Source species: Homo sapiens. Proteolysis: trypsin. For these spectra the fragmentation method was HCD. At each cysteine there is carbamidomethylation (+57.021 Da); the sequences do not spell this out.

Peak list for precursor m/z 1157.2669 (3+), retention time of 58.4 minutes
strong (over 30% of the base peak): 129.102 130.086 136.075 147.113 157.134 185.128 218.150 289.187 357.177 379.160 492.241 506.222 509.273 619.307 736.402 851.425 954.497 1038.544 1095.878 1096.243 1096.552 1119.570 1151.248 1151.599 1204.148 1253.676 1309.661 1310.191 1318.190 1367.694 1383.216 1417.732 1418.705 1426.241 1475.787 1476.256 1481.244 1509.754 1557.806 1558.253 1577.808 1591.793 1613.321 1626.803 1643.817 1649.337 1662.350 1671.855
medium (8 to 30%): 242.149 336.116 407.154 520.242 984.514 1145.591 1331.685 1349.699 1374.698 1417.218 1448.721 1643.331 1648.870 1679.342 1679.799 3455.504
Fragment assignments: 147.113 -> y1, 218.150 -> y2, 289.187 -> y3, 509.273 -> y5, 736.402 -> y7, 851.425 -> y8, 1349.699 -> y12, 1448.721 -> y13, 1204.148 -> y20++, 1253.676 -> y21++, 1318.190 -> y22++, 1426.241 -> y24++, 1475.787 -> y25++, 1643.331 -> y28++, 1119.570 -> y29+++, 185.128 -> b2, 242.149 -> b3, 357.177 -> b4, 520.242 -> b5, 619.307 -> b6, 1310.191 -> b22++, 1367.694 -> b23++, 1417.218 -> b24++, 1481.244 -> b25++, 1509.754 -> b26++, 1626.803 -> b28++, 1662.350 -> b29++, 129.102 -> y1-H2O, 130.086 -> y1-NH3, 492.241 -> y5-NH3, 1331.685 -> y12-H2O, 1671.855 -> y15-H2O, 1417.732 -> y24-NH3++, 157.134 -> a2, 1151.248 -> p-H2O+++, 1151.599 -> p-NH3+++, 336.116 -> internal GDY, 407.154 -> internal AGDY, 136.075 -> immonium Y
Top hit: IAGDYVSEEVWYRVIQIVINRDDVQGYAAK
Confidence in the match: near certain
Not ruled out: none
Mods: none | Elemental formula: C157H241N41O48 | Theoretical neutral mass: 3468.7678 Da | Protein match: AP-2 complex subunit alpha-2 (AP2A2, O94973) | Protein positions: 451-480 | Species: Homo sapiens | Stretches of unproven order: S7-E8, W11-I17, I19-D22